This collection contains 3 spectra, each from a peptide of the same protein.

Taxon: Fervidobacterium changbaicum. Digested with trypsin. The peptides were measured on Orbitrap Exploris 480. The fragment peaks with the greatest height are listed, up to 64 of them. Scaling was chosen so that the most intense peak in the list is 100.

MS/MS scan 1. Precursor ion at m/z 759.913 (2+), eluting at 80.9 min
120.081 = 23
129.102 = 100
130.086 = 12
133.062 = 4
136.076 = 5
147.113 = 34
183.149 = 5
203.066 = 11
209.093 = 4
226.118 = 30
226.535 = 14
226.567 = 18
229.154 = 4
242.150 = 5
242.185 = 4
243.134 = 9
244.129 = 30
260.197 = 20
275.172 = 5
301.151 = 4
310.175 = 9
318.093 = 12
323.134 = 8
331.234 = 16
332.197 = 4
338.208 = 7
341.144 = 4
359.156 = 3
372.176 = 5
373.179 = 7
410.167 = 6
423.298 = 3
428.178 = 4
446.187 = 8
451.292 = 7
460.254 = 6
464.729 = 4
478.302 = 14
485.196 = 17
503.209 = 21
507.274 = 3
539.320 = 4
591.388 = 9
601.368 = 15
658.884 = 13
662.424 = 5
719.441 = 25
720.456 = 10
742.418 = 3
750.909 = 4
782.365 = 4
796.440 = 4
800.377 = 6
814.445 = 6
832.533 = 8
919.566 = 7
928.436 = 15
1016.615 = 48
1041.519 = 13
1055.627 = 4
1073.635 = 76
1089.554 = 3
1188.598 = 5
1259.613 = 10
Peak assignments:
129.102  y1-H2O
1073.635  y11
1016.615  y10
147.113  y1
244.129  internal DK
719.441  y7
120.081  Imm-F
503.209  b5
260.197  y2
485.196  b5-H2O
331.234  y3
601.368  y12(2+)
928.436  b10
478.302  y4
658.884  y13(2+)
1041.519  b11
130.086  y1-NH3
318.093  b3
203.066  b2
591.388  y5
832.533  y8
446.187  b4
919.566  y9
800.377  b8
1188.598  b12
242.150  internal IGA
662.424  y6
428.178  b4-H2O
750.909  p-H2O(2+)
332.197  internal ALF
539.320  internal PSIGAL
782.365  b8-H2O
1055.627  y11-H2O
301.151  internal DKG
242.185  y2-H2O
359.156  internal DDK
Peptide: SDDKGPSIGALFALK
Est. probability: 99%

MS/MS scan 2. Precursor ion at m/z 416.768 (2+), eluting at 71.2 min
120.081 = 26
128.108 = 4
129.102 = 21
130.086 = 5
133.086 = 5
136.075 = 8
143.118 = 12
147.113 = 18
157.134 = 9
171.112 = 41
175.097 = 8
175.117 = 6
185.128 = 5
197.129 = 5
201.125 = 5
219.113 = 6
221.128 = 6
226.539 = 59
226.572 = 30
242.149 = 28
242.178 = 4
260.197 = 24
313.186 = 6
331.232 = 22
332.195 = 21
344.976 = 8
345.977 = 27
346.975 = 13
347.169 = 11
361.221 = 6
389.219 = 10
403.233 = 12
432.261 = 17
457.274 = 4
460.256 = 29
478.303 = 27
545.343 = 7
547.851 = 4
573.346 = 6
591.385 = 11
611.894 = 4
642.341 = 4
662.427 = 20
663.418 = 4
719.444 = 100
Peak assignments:
719.444  y7
171.112  b2
242.149  b3
478.303  y4
120.081  Imm-F
260.197  y2
331.232  y3
332.195  internal ALF
129.102  y1-H2O
662.427  y6
147.113  y1
403.233  internal ALFA
143.118  a2
591.385  y5
389.219  internal GALF
157.134  internal AL-CO
219.113  internal FA
130.086  y1-NH3
185.128  internal AL
Peptide: IGALFALK
Est. probability: 99%

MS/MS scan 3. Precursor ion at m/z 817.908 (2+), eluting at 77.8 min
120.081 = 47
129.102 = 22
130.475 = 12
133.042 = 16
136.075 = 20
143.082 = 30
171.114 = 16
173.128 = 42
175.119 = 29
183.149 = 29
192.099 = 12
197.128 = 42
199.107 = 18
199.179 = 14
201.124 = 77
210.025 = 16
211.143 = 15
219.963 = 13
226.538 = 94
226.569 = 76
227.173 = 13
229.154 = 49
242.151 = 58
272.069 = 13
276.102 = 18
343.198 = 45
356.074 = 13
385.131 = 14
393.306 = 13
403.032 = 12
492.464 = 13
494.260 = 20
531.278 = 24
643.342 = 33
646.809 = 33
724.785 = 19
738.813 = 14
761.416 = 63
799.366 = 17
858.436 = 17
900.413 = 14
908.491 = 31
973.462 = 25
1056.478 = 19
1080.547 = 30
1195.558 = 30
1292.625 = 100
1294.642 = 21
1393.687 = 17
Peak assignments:
1292.625  y12
761.416  y7
242.151  b3
120.081  Imm-F
343.198  b4
646.809  y12(2+)
908.491  y8
1195.558  y11
143.082  b2
1080.547  y10
129.102  y1-H2O
494.260  y4
1393.687  y13
Peptide: AAVTPDGDFPAVFAEK
Est. probability: 99%

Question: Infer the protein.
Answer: Dipeptidase PepV (CBS1_03645, A0ABX5QR39).

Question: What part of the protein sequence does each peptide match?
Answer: SDDKGPSIGALFALK (120-134), IGALFALK (127-134), AAVTPDGDFPAVFAEK (174-189).

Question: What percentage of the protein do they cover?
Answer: Together they cover 31 out of 463 residues (7%).